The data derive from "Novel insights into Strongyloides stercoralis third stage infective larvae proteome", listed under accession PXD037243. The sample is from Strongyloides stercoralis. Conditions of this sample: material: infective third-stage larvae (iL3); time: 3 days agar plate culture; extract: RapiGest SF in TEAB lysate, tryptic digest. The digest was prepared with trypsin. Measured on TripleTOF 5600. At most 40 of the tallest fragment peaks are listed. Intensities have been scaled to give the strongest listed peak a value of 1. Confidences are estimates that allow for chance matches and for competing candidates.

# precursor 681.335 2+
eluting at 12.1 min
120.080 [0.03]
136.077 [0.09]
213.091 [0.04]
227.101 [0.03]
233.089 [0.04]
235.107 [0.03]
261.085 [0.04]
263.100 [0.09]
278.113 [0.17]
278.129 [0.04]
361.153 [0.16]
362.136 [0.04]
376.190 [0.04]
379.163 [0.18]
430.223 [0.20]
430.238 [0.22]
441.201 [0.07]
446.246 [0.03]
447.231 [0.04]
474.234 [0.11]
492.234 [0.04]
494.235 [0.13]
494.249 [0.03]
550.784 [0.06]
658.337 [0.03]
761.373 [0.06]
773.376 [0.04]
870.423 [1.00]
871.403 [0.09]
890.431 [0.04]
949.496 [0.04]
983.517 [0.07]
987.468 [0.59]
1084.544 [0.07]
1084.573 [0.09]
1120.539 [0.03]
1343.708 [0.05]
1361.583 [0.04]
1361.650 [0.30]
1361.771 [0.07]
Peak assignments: 136.077: immonium Y | 227.101: PE internal | 261.085: b2-NH3 | 278.113: b2 | 361.153: b3-H2O | 362.136: b3-NH3 | 379.163: b3 | 430.223: y4 | 441.201: PDLD internal | 474.234: b4-H2O | 658.337: y6 | 773.376: y7 | 870.423: y8 | 983.517: y9 | 1084.544: y10
Rank 1: YNTLPDLDPEGK
Reliability: 99%
PTMs: none; Monoisotopic mass: 1360.6511 Da; Bonds covered: 6 of 11; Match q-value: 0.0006; Observed mass: 1360.655 Da